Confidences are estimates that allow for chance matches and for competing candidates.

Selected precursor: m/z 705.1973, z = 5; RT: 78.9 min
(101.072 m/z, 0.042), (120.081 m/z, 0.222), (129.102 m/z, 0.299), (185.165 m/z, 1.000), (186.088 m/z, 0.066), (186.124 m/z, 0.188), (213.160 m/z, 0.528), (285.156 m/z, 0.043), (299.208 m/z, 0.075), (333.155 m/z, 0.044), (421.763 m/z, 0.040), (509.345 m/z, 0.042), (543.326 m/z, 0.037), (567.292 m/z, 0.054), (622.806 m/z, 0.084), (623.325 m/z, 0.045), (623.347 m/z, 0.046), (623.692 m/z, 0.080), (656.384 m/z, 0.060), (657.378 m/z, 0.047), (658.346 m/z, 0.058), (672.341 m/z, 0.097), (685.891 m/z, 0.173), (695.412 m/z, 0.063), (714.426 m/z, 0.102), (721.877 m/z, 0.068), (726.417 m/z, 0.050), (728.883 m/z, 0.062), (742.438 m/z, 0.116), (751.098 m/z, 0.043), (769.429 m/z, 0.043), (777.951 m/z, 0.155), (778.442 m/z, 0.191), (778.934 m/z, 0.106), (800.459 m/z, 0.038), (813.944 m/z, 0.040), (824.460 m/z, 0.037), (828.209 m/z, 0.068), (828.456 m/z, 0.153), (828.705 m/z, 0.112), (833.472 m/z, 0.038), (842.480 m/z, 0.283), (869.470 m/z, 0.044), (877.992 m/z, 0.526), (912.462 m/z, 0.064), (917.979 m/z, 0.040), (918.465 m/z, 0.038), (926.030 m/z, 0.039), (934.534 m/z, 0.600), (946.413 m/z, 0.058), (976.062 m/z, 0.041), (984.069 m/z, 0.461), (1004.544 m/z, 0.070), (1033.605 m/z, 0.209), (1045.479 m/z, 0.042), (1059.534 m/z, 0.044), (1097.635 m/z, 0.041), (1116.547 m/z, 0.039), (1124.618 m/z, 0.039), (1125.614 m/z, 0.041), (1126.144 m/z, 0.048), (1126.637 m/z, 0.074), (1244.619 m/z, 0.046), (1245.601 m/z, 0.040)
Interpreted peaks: y6 714.426, y7++ 421.763, y9++ 543.326, y11++ 657.378, y12++ 685.891, y13++ 742.438, y14++ 777.951, y15++ 842.480, y16++ 877.992, y17++ 934.534, y18++ 984.069, y18+++ 656.384, y19++ 1033.605, y20++ 1097.635, y21++ 1126.144, y21+++ 751.098, y28+++ 1004.544, b2 213.160, b11 1124.618, b14++ 728.883, y1-H2O 129.102, y15-H2O++ 833.472, y16-NH3++ 869.470, y17-NH3++ 926.030, a2 185.165, int GQ 186.088, int GK 186.124, int GQV 285.156, int LGK 299.208, int FGQ 333.155, immonium Q 101.072, immonium F 120.081, b11 iso1 1125.614, y21++ iso1 1126.637
Match: LVLGKPLGEGC(cam)FGQVVLAEAIGLDKDKPNRVTK
Certainty: very strong
PTMs: carbamidomethylation on C11; Calculated monoisotopic mass: 3520.9440 Da; Error: +1.7 ppm; Intensity explained: 75%; Bond coverage: 17 of 32; Taxon: Homo sapiens; Residues whose order the peaks leave open: L1-V2, L3-K5, P6-C11, L23-D24, K25-D26, P28-K33

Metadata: The sample was prepared from Homo sapiens. Recorded for this sample: extract: whole proteome; method: triplex SILAC (light/medium/heavy), basic reversed-phase fractionation, Q Exactive; silac mix: light DMSO, medium lenalidomide 1 uM, heavy lenalidomide 10 uM; fraction: 06. Proteins were digested with trypsin. Ions fragmented via HCD.